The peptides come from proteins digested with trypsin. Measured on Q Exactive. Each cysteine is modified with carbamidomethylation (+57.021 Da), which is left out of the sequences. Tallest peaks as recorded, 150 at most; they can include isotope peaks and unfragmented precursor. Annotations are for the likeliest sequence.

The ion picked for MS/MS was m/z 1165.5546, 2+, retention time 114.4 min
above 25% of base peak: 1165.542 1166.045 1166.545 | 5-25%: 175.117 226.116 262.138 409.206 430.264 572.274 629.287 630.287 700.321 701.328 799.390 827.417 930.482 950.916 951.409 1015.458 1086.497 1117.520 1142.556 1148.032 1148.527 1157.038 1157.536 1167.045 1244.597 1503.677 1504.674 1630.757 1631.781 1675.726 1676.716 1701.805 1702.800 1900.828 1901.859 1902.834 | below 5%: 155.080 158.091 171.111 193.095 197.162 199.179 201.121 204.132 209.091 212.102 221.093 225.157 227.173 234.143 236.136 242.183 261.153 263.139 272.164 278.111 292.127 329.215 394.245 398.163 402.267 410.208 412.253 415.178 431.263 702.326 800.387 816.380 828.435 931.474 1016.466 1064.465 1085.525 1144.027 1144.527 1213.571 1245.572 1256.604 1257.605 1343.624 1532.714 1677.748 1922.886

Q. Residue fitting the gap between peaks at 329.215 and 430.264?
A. They sit 101.049 apart, and that matches threonine (T) (residue mass 101.048).

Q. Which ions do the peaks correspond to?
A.
mz,ion
262.138,y2
409.206,y3
572.274,y4
629.287,y5
700.321,y6
799.390,y7
1015.458,y9
1086.497,y10
1256.604,y12
1343.624,y13
1503.677,y14
1675.726,y16
1900.828,y18
950.916,y18(2+)
242.183,b2
329.215,b3
430.264,b4
827.417,b8
1244.597,b12
1630.757,b16
1701.805,b17
225.157,b2-NH3
412.253,b4-H2O
402.267,a4
1157.038,p-NH3(2+)
1165.542,p(2+)
171.111,internal GL
201.121,internal LS
226.116,internal PQ
292.127,internal AGY
398.163,internal PQGD
263.139,y2 13C
410.208,y3 13C
630.287,y5 13C
701.328,y6 13C
702.326,y6 13C2
800.387,y7 13C
1016.466,y9 13C
1157.536,p-NH3(2+) 13C
1166.045,p(2+) 13C
1166.545,p(2+) 13C2
1167.045,p(2+) 13C3
1257.605,y12 13C
1504.674,y14 13C
1676.716,y16 13C
1702.800,b17 13C

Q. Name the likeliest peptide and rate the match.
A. KLSTPQGDCSGLASEVAGYFDK
Confidence: almost certain
Close rivals: -

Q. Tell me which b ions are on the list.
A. b2, b3, b4, b8, b12, b16 and b17.

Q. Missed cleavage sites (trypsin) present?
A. Yes: after K1 (1 in all).

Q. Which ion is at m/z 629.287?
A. The ion y5 accounts for m/z 629.287: the last 5 residues (GYFDK), charge 1+.

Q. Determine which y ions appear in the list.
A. y2, y3, y4, y5, y6, y7, y9, y10, y12, y13, y14, y16 and y18.